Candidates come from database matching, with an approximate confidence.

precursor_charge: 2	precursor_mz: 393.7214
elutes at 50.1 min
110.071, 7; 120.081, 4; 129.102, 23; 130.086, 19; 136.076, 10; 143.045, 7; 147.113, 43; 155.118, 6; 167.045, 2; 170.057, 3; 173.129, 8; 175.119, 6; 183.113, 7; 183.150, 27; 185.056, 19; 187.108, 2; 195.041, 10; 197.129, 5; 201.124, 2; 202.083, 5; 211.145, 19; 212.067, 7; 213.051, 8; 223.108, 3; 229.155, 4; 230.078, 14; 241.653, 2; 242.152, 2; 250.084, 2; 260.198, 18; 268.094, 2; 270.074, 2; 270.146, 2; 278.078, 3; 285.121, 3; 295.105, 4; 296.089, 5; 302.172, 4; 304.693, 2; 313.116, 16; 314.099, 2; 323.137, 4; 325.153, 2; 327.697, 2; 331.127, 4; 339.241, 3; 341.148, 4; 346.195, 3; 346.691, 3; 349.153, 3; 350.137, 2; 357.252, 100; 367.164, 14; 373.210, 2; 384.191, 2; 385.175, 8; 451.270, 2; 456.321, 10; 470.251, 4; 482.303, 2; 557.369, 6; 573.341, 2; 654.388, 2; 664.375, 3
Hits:
1) DNTVPLK [very strong]
Modifications: none; Formula: C34H59N9O12; Error: -0.1 ppm; Bond coverage: 5 of 6; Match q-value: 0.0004; Organism: Escherichia coli; Neutral mass: 785.428 Da; Order taken from the database: D1-N2
Assigned peaks:
| m/z | ion |
|---|---|
| 147.113 | y1 +K |
| 260.198 | y2 +L |
| 357.252 | y3 +P |
| 456.321 | y4 +V |
| 557.369 | y5 +T |
| 230.078 | b2 +DN |
| 331.127 | b3 +T |
| 129.102 | y1-H2O |
| 130.086 | y1-NH3 |
| 339.241 | y3-H2O |
| 654.388 | y6-NH3 |
| 327.697 | y6-NH3^2 |
| 212.067 | b2-H2O |
| 213.051 | b2-NH3 |
| 313.116 | b3-H2O |
| 314.099 | b3-NH3 |
| 202.083 | a2 |
| 173.129 | int(TV-CO) |
| 183.113 | int(TV-H2O) |
| 183.150 | int(PL-CO) |
| 197.129 | int(VP) |
| 201.124 | int(TV) |
| 211.145 | int(PL) |

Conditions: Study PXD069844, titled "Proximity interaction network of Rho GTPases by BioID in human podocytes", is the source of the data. Material from Homo sapiens was analysed. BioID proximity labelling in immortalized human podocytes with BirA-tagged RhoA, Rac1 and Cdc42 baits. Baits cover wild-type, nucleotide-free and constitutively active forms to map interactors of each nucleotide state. Conditions of this sample: material: immortalized podocytes, streptavidin pulldown; treatment: BioID bait Rac1; genotype: wild type. Peptides were generated by digestion with trypsin. The instrument used was Orbitrap Fusion.